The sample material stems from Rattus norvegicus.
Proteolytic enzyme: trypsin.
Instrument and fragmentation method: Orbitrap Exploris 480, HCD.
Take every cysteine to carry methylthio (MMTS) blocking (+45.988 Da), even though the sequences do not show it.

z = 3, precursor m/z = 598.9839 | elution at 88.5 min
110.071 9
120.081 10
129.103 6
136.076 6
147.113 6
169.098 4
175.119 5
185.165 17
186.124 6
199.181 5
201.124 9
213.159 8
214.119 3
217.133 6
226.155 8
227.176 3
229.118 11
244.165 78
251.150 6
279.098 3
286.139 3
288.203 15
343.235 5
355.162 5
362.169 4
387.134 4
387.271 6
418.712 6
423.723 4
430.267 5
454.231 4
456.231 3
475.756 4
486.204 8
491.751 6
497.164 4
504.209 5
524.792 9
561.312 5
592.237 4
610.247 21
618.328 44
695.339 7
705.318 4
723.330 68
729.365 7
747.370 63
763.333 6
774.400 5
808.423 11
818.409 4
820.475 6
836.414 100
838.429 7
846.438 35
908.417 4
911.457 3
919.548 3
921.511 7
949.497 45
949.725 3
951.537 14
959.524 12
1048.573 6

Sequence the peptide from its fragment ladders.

The precursor ion (m/z 598.9839, charge 3+) has a neutral mass of 1793.930 Da.

y series, reading in from the C-terminus, initial value water plus a proton (19.018):
y1 147.113: +128.095 = K
y2 244.165: +97.052 = P
y3 343.235: +99.070 = V
y4 430.267: +87.032 = S
y5 561.312: +131.045 = M
y6 618.328: +57.016 = G
y7 747.370: +129.042 = E
y8 846.438: +99.068 = V
y9 959.524: +113.086 = L/I
Between the last y ion and the whole peptide (MH+): 835.41 = unidentified residues

b fragments, read from the N-terminus, starting with one proton (1.007):
b2 251.150: +250.143 = a gap that could be H + L/I
b ion 610.247: +359.097 = unidentified residues
b ion 723.330: +113.083 = L/I
b ion 836.414: +113.084 = L/I
b ion 949.497: +113.083 = L/I
b ion 1048.573: +99.076 = V

Reading, N- to C-terminus: <gap 250.143><gap 359.097>LLLVEGMSVPK (unresolved stretches are given as masses). Read L as L or I.

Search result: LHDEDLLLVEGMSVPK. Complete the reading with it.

The gap of 250.143 is LH, calculated 250.143.
The gap of 359.097 is DED, calculated 359.096.
Whole peptide: calculated 1793.923 Da, measured 1793.930.

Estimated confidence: confident
Peak identities:
- immonium H, 110.071
- y1-H2O, 129.103
- y1, 147.113
- int(LV-CO), 185.165
- int(LL-CO), 199.181
- int(DL-CO), 201.124
- int(LV), 213.159
- y2-H2O, 226.155
- int(LL), 227.176
- int(DL), 229.118
- y2, 244.165
- b2, 251.150
- int(VEG), 286.139
- y3, 343.235
- b6^2+, 362.169
- b7^2+, 418.712
- y8^2+, 423.723
- y4, 430.267
- int(HDED), 497.164
- b9^2+, 524.792
- y5, 561.312
- b5-H2O, 592.237
- b5, 610.247
- y6, 618.328
- a6, 695.339
- b6-H2O, 705.318
- b6, 723.330
- y7-H2O, 729.365
- y7, 747.370
- a7, 808.423
- b7-H2O, 818.409
- b7, 836.414
- y8, 846.438
- b8, 949.497
- y9, 959.524
- b9, 1048.573